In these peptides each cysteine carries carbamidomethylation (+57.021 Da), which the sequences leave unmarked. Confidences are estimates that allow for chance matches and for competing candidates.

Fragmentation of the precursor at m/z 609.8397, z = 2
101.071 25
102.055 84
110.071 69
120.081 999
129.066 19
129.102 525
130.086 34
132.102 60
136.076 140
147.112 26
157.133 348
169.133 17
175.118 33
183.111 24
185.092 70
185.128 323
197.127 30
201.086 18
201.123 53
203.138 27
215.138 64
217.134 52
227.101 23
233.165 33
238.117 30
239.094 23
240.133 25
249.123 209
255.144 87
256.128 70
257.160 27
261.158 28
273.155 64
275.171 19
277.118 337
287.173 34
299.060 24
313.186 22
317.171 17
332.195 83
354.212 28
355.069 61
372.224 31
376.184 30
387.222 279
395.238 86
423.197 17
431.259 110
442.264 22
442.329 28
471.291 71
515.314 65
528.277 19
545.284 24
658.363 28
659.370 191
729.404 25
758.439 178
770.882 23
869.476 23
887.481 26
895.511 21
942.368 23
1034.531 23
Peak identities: y1 at 132.102; y2 at 203.138; y4 at 387.222; y5 at 515.314; y7 at 659.370; y8 at 758.439; y9 at 887.481; b2 at 185.128; b3 at 332.195; y9-H2O at 869.476; a2 at 157.133; int PS at 185.092; int LF-CO at 233.165; int PSA-H2O at 238.117; int FE-CO at 249.123; int GSK-H2O at 255.144; int PSA at 256.128; int LF at 261.158; int GSK at 273.155; int FE at 277.118; int SKP at 313.186; int VGSK at 372.224; int FEV at 376.184; immonium E at 102.055; immonium F at 120.081
Assignment: ALFEVGSKPSAL (99%)
Modifications: none; Precursor error: -0.6 ppm; Share of listed intensity explained: 66%; Bonds covered: 8 of 11; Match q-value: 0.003; From protein: KaiC-like domain-containing protein (HMPREF9195_00760, A0AA87NS20); Observed mass: 1217.665 Da; Order taken from the database: A1-L2, G6-S7, P9-S10

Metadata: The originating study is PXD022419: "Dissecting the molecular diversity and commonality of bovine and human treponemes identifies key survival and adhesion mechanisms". Sample conditions: material: cell pellet. The protease here was trypsin. Acquired on Q Exactive.